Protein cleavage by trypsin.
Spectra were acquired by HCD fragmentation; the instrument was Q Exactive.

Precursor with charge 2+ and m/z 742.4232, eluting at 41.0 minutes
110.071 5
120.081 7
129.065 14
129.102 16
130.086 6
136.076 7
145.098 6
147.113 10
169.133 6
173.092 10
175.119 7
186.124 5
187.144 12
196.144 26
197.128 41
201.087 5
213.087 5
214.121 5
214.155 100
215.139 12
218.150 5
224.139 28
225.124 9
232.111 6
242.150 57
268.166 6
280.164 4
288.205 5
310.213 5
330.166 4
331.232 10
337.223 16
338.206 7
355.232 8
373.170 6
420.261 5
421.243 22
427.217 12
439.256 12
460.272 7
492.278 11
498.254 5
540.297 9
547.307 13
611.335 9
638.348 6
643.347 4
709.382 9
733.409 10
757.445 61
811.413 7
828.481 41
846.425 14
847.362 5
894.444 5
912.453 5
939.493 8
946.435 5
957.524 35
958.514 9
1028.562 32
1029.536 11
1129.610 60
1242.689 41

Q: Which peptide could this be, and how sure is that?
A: QIITAEAPLSELAK
Chance of being right: 0.99

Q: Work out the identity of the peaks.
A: [(214.155, "a2"), (757.445, "y7"), (1129.610, "y11"), (242.150, "b2"), (1242.689, "y12"), (828.481, "y8"), (197.128, "int. IT-H2O"), (957.524, "y9"), (1028.562, "y10"), (224.139, "b2-H2O"), (129.102, "y1-H2O"), (337.223, "b3-H2O"), (547.307, "y5"), (215.139, "int. IT"), (427.217, "int. PLSE"), (187.144, "int. IT-CO"), (439.256, "b4-NH3"), (173.092, "int. TA"), (147.113, "y1"), (331.232, "y3"), (733.409, "precursor-H2O 2+"), (225.124, "b2-NH3"), (611.335, "int. PLSELA"), (709.382, "b7-H2O"), (355.232, "b3"), (460.272, "y4"), (338.206, "b3-NH3"), (638.348, "b6-H2O"), (373.170, "int. TAEA"), (130.086, "y1-NH3"), (145.098, "int. TA-CO"), (218.150, "y2"), (201.087, "int. AE"), (330.166, "int. LSE")]

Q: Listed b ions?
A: b2 and b3.

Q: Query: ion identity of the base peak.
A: The signal at m/z 214.155 corresponds to a2, namely the first 2 residues (QI), charge 1+, minus CO.

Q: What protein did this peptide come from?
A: Elongation factor G (fusA, E6MJ20, Pseudoramibacter alactolyticus), residues 637 to 650.